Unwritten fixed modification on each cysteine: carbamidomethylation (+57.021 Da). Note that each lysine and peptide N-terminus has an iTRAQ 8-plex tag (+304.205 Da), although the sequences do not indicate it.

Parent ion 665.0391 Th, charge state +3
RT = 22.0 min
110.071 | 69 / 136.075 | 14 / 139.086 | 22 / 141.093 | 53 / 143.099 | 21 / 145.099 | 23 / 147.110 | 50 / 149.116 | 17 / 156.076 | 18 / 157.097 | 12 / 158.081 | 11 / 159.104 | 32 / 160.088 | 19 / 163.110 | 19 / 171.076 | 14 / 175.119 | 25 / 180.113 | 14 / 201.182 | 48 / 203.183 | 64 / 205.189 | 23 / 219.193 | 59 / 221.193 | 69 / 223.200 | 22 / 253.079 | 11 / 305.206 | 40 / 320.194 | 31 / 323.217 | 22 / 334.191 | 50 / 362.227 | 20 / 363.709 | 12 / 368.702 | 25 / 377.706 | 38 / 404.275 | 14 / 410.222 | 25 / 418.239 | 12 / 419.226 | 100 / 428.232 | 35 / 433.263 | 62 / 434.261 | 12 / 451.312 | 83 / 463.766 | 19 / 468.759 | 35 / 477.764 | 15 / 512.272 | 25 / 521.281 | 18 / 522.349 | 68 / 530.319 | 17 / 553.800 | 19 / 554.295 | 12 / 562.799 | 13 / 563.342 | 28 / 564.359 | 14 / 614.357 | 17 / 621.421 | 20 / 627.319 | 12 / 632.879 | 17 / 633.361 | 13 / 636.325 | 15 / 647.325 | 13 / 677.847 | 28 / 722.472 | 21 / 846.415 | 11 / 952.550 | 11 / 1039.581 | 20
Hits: {"GAPHSTVSTETVAK": 0.99}
Mods: only the fixed ones
Elemental formula: C72[13C]14H145N23[15N]2O28
Calculated monoisotopic mass: 1992.1101 Da
Explained intensity: 47%
Backbone bonds with an ion: 12 of 13
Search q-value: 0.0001
Protein's organism: Penaeus vannamei
Peptide ends: one end was not made by the enzyme
Assignments: b6-H2O(2+) (419.226) | y1 (451.312) | imm. H (110.071) | y2 (522.349) | b2 (433.263) | b4(2+) (334.191) | cleaved tag (305.206) | b5(2+) (377.706) | b6(2+) (428.232) | b7-H2O(2+) (468.759) | b11-H2O(2+) (677.847) | b8-H2O(2+) (512.272) | b5-H2O(2+) (368.702) | y4 (722.472) | y7 (1039.581) | b1 (362.227) | y3 (621.421) | b8(2+) (521.281) | b3 (530.319) | b7(2+) (477.764) | b10(2+) (636.325) | b9-H2O(2+) (562.799) | b10-H2O(2+) (627.319) | y6 (952.550)

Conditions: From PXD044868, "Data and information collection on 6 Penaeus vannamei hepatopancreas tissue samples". Species of origin: Penaeus vannamei. The sample: material: hepatopancreas; treatment: white spot syndrome virus infection; time: 12 h post infection. Proteins were proteolysed with trypsin. Measured on Q Exactive HF.